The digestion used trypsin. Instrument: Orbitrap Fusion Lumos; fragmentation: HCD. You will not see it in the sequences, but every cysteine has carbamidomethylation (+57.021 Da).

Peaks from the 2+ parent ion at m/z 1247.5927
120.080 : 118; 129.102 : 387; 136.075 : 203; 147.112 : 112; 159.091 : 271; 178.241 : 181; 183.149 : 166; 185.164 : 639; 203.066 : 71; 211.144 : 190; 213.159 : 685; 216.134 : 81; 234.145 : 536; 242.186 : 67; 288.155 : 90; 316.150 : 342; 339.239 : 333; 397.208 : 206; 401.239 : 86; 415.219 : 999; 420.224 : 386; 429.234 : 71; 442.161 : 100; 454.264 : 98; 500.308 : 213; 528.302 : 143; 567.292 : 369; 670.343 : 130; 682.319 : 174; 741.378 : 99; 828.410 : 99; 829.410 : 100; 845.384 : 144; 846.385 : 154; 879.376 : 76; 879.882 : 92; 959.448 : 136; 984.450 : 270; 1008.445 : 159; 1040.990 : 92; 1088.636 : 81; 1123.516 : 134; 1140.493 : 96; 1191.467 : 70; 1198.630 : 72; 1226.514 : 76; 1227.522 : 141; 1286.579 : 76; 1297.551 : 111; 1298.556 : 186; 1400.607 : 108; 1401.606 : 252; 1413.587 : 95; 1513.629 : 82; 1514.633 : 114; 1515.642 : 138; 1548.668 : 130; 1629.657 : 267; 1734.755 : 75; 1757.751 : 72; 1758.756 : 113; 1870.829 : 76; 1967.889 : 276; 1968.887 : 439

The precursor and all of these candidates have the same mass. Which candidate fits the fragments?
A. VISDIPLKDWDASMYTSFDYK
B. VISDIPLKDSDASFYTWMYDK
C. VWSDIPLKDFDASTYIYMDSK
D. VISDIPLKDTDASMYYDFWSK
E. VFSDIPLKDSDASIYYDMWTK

(D)

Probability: 99%
Labelled peaks: 120.08 [imm. F], 129.10 [y1-H2O], 136.08 [imm. Y], 147.11 [y1], 159.09 [imm. W], 183.15 [IP-CO internal], 185.16 [a2], 203.07 [SD internal], 211.14 [IP internal], 213.16 [b2], 216.13 [y2-H2O], 234.15 [y2], 242.19 [LK internal], 316.15 [ISD internal], 339.24 [PLK internal], 397.21 [b4-H2O], 415.22 [b4], 420.22 [y3], 429.23 [ISDI internal], 442.16 [YYD internal], 454.26 [PLKD internal], 500.31 [a5], 528.30 [b5], 567.29 [y4], 670.34 [PLKDTD internal], 682.32 [y5], 845.38 [y6], 846.39 [y6 M+1], 1008.45 [y7], 1226.51 [y9], 1297.55 [y10], 1513.63 [y12], 1514.63 [y12 M+1], 1515.64 [y12 M+2]